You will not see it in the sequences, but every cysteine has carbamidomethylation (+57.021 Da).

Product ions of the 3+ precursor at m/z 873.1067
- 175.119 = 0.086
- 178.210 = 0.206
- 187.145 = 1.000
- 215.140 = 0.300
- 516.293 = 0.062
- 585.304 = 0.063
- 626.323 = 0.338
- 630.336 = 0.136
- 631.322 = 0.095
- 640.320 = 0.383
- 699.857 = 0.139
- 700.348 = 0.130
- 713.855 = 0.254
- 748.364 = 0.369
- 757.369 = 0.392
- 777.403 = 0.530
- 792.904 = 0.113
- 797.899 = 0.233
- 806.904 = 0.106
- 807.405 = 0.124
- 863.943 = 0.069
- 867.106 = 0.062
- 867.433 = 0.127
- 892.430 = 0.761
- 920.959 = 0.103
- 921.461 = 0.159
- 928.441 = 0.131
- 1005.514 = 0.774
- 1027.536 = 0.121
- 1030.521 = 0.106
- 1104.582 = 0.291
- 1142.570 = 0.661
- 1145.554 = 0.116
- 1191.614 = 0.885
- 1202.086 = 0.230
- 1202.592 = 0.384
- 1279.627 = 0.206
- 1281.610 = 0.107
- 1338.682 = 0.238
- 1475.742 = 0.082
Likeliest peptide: TILDDLRAEDHFSVIDFNQNVR
Confidence: high
Modified residues: none
Chemical formula: C114H177N33O38
Calculated monoisotopic mass: 2616.2932 Da
Precursor error: +1.9 ppm
Backbone bonds with an ion: 14 of 21
Fragment assignments:
y1 175.119
a2 187.145
b2 215.140
y4 516.293
y5 630.336
b11++ 640.320
b12++ 713.855
b13-H2O++ 748.364
b13++ 757.369
y6 777.403
b14-H2O++ 797.899
b14++ 806.904
b14++ 13C 807.405
prec-H2O+++ 867.106
prec-NH3+++ 867.433
y7 892.430
b16++ 920.959
b16++ 13C 921.461
y8 1005.514
b9 1027.536
y17++ 1030.521
y9 1104.582
b10 1142.570
y19++ 1145.554
y10 1191.614
y20++ 1202.086
y20++ 13C 1202.592
b11 1279.627
y11 1338.682
y12 1475.742

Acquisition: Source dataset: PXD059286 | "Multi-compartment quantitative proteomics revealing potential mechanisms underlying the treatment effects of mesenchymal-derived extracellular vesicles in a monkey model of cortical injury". The biological material was derived from Macaca mulatta. Experimental condition: material: depleted plasma; health: cortical injury of primary motor cortex; time: 14 days after injury (before second infusion). Cleaved with trypsin. Tandem mass spectra were obtained on Orbitrap Fusion Lumos by means of HCD fragmentation.